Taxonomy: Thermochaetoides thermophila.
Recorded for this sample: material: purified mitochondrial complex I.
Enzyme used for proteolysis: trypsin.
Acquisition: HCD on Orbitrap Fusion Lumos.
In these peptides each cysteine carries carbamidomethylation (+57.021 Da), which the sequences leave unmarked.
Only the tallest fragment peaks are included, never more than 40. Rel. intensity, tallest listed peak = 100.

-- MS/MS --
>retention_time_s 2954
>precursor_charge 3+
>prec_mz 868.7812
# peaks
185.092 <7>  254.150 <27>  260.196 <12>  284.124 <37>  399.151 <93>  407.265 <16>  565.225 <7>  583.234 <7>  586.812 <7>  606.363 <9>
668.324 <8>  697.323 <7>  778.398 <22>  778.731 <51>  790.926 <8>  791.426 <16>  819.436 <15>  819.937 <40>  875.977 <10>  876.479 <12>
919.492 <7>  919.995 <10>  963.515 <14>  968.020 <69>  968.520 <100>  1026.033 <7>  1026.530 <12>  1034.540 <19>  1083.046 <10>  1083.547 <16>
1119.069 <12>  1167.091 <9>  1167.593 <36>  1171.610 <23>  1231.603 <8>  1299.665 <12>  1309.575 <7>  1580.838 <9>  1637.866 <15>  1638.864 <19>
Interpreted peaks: 260.196 -> y2, 407.265 -> y3, 606.363 -> y5, 963.515 -> y8, 1171.610 -> y10, 1299.665 -> y11, 1580.838 -> y14, 790.926 -> y14^2, 1637.866 -> y15, 819.436 -> y15^2, 875.977 -> y16^2, 919.492 -> y17^2, 968.020 -> y18^2, 1083.046 -> y20^2, 1167.091 -> y22^2, 778.398 -> y22^3, 254.150 -> b3-H2O, 284.124 -> int. PAD, 399.151 -> int. PADD, 583.234 -> int. PADDPS, 778.731 -> y22^3 M+1, 876.479 -> y16^2 M+1, 919.995 -> y17^2 M+1, 968.520 -> y18^2 M+1, 1083.547 -> y20^2 M+1, 1638.864 -> y15 M+1
Top candidate: ASLPADDPSIGPAIQHAEEVAQFLK
Certainty: confident, 99%
Modifications: none | Molecular formula: C116H182N30O38 | Theoretical neutral mass: 2603.3231 Da | Error: -0.5 ppm | Cleavages seen: 13 of 24 | From protein: Mitochondrial zinc maintenance protein 1, mitochondrial (CTHT_0006320, G0RYD7) | Location: 41-65 | Observed mass: 2603.322 Da | Residues whose order the peaks leave open: A1-L3, P4-A5, P12-I14, H16-A17, E18-V20, A21-Q22, L24-K25